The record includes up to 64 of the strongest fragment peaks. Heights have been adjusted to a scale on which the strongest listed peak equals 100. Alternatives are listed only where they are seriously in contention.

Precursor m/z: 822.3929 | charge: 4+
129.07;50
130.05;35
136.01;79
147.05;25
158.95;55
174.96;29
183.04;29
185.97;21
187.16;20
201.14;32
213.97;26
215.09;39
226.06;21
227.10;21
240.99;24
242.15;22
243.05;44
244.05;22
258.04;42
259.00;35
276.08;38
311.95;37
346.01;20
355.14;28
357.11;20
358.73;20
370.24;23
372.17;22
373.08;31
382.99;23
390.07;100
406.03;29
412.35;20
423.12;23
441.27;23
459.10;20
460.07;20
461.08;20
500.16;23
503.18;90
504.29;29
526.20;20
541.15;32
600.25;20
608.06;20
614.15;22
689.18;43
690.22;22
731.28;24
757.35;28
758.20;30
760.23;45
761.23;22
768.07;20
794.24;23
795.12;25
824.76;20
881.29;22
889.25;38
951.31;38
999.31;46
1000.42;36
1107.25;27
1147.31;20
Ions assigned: 147.05 [y1+ +K], 276.08 [y2+ +E], 390.07 [y3+ +N], 503.18 [y4+ +I], 689.18 [y5+ +W], 760.23 [y6+ +A], 889.25 [y7+ +E], 1147.31 [y9+ +EE], 731.28 [y12++ +NAE], 795.12 [y13++ +Q], 541.15 [b5+], 757.35 [b7+ +ES], 999.31 [b9+ +LE], 500.16 [b9++], 136.01 [imm. Y], 158.95 [imm. W], 504.29 [y4+ isotope], 690.22 [y5+ isotope], 761.23 [y6+ isotope], 1000.42 [b9+ isotope]
Proposed sequence: GLKLEESLEYLQFM[Oxidation]QNAEEEEAWINEK
Match confidence: 99%
Mods: oxidation on M14 | Calculated monoisotopic mass: 3285.5387 Da | Backbone bonds with an ion: 13 of 26 | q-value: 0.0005 | Neutral mass: 3285.542 Da

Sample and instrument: The biological material was derived from Homo sapiens. The study characterises molecular hallmarks of lipedema, a chronic disease of subcutaneous adipose tissue in women, with a multi-omics approach comparing patients with control subjects. This deposit holds label-free proteomics of subcutaneous adipose tissue lysates, each separated by SDS-PAGE into eight gel slices. Sample conditions: run type: fraction series; material: subcutaneous adipose tissue; fraction: gel slice 1. Proteins were digested with trypsin. Which instrument? Orbitrap Fusion Lumos. The fragment scans are low resolution (about ±0.5 m/z).